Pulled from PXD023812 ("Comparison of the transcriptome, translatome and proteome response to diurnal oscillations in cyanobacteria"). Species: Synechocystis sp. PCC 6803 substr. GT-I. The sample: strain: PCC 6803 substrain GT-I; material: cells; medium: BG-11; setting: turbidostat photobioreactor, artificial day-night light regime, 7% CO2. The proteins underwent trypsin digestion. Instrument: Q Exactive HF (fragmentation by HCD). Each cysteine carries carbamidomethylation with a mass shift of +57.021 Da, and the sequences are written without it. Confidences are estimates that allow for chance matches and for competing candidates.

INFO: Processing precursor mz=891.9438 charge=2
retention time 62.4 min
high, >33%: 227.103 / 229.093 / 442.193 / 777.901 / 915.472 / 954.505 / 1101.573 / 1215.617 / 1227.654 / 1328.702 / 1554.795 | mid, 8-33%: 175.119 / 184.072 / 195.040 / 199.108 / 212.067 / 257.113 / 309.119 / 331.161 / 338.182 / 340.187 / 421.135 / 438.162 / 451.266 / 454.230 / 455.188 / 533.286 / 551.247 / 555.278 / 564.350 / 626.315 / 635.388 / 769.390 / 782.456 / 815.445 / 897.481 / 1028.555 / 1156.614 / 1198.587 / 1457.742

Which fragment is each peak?
mz,ion
175.119,y_1
338.182,y_2
451.266,y_3
564.350,y_4
635.388,y_5
782.456,y_6
897.481,y_7
954.505,y_8
1101.573,y_9
1215.617,y_10
1328.702,y_11
1457.742,y_12
1554.795,y_13
777.901,y_13^2+
229.093,b_2
455.188,b_4
1198.587,y_10-NH3
769.390,y_13-NH3^2+
212.067,b_2-NH3
309.119,b_3-NH3
438.162,b_4-NH3
551.247,b_5-NH3
199.108,int PE-CO
227.103,int PE
340.187,int PEL
454.230,int NPEL

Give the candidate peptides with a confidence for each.
NNPELNFGDFAILYR, 0.99